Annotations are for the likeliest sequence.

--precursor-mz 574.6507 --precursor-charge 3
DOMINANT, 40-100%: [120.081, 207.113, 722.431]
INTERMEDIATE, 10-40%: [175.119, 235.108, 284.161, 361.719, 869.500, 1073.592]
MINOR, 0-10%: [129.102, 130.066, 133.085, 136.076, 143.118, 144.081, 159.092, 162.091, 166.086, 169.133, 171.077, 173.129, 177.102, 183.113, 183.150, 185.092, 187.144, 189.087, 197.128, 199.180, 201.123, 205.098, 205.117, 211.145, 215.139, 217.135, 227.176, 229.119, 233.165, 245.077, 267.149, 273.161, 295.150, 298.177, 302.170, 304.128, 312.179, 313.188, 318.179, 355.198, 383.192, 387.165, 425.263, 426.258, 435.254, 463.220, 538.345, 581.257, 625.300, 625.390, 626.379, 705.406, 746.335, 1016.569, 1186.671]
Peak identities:
| m/z | ion |
|---|---|
| 120.081 | imm F |
| 207.113 | a(2) |
| 722.431 | y(6) |
| 284.161 | STL-H2O internal |
| 175.119 | y(1) |
| 235.108 | b(2) |
| 361.719 | y(6)(2+) |
| 869.500 | y(7) |
| 1073.592 | y(9) |
| 201.123 | SI internal |
| 187.144 | TL-CO internal |
| 199.180 | LL-CO internal |
| 312.179 | y(2) |
| 425.263 | y(3) |
| 318.179 | LGF internal |
| 177.102 | GF-CO internal |
| 1016.569 | y(8) |
| 215.139 | TL internal |
| 227.176 | LL internal |
| 197.128 | TL-H2O internal |
| 171.077 | ST-H2O internal |
| 538.345 | y(4) |
| 1186.671 | y(10) |
| 185.092 | PS internal |
| 302.170 | STL internal |
| 205.098 | GF internal |
| 705.406 | y(6)-NH3 |
| 295.150 | y(2)-NH3 |
| 304.128 | b(3)-H2O |
| 173.129 | SI-CO internal |
| 189.087 | ST internal |
| 435.254 | y(7)(2+) |
| 298.177 | PSI internal |
| 183.113 | SI-H2O internal |
Proposed peptide: SFSTLLGFFPSIIHR
ID confidence: 0.99
Elemental formula: C83H124N20O20; Theoretical neutral mass: 1720.9301 Da; Precursor error: +0.1 ppm; Matched intensity: 78%; Backbone bonds with an ion: 10 of 14; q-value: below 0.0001; Observed mass: 1720.930 Da; Order taken from the database: S1-F2, S3-L5, P10-S11

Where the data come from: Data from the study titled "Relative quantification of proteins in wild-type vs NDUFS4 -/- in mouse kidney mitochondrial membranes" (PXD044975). This sample is of Mus musculus origin. Digestion of the proteins employed trypsin. Spectra were recorded on Q Exactive HF using HCD fragmentation.